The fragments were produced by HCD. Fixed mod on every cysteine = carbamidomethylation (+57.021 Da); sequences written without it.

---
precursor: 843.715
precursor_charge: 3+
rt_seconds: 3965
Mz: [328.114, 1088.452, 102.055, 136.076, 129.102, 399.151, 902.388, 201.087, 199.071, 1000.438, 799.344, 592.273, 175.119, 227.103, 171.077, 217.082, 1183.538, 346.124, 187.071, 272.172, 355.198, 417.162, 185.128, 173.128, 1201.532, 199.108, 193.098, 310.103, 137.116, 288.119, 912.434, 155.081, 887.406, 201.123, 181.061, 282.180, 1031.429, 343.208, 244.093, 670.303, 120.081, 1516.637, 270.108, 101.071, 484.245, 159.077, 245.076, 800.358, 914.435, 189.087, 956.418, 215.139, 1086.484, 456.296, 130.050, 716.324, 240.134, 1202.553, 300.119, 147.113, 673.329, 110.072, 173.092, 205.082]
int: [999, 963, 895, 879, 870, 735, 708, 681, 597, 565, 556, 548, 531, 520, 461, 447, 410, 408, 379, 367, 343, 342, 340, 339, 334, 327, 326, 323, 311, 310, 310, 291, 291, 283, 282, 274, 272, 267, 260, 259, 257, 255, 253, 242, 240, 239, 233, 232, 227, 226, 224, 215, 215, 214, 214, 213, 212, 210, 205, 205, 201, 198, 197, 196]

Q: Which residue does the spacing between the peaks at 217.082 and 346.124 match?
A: The spacing comes out at 129.042. That corresponds to glutamate (E), residue mass 129.043.

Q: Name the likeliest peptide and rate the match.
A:
1. ESEALPEKEGEELGEGERPEEDA	confident, 99%

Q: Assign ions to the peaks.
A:
328.114,b3-H2O
1088.452,y10
102.055,a1
399.151,b4-H2O
902.388,y8
201.087,int EA
199.071,b2-H2O
1000.438,y18++
592.273,y11-H2O++
227.103,int PE
217.082,b2
346.124,b3
187.071,y2-H2O
355.198,int PEK
417.162,b4
185.128,int AL
1201.532,y11
199.108,int PE-CO
288.119,int SEA
282.180,int ALP
1031.429,y9
244.093,int GEG
670.303,int PEKEGE
1516.637,y14
270.108,int SEA-H2O
245.076,int ED
189.087,a2
716.324,y6
173.092,int EA-CO
205.082,y2

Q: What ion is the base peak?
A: mz=328.114; ion=b3-H2O; description=the first 3 residues (ESE), charge 1+ after loss of water